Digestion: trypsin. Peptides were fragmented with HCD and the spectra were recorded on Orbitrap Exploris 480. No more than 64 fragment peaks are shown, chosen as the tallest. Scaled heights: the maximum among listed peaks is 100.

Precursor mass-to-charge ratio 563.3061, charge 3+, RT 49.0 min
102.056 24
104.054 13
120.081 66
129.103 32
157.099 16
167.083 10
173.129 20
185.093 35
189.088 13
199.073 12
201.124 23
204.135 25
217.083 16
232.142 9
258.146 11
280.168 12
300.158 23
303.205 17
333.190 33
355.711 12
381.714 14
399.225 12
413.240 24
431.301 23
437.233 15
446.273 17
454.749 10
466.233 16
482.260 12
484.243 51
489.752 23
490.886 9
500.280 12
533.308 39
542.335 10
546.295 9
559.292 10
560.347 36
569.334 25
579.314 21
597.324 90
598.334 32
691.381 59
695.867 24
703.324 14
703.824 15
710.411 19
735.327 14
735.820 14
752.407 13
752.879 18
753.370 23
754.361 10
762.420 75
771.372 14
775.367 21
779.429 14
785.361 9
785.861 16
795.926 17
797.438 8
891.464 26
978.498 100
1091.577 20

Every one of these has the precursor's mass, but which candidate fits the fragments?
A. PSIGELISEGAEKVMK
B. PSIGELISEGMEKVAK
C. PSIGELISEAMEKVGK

C fits best. How many b and y ions does each candidate match? 15 for A, 15 for B and 20 for C.

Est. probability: 0.99
Identified fragments:
- 204.135: y2+
- 303.205: y3+
- 431.301: y4+
- 560.347: y5+
- 691.381: y6+
- 762.420: y7+
- 381.714: y7++
- 891.464: y8+
- 978.498: y9+
- 489.752: y9++
- 1091.577: y10+
- 546.295: y10++
- 695.867: y13++
- 752.407: y14++
- 795.926: y15++
- 185.093: b2+
- 484.243: b5+
- 597.324: b6+
- 710.411: b7+
- 797.438: b8+
- 129.103: y1-H2O+
- 542.335: y5-H2O+
- 437.233: y8-H2O++
- 167.083: b2-H2O+
- 280.168: b3-H2O+
- 466.233: b5-H2O+
- 579.314: b6-H2O+
- 779.429: b8-H2O+
- 157.099: a2+
- 569.334: a6+
- 173.129: int(SI-CO)
- 189.088: int(SE-CO)
- 199.073: int(SE-H2O)
- 201.124: int(SI)
- 217.083: int(SE)
- 258.146: int(EK)
- 300.158: int(IGE)
- 413.240: int(IGEL)
- 102.056: immonium E
- 104.054: immonium M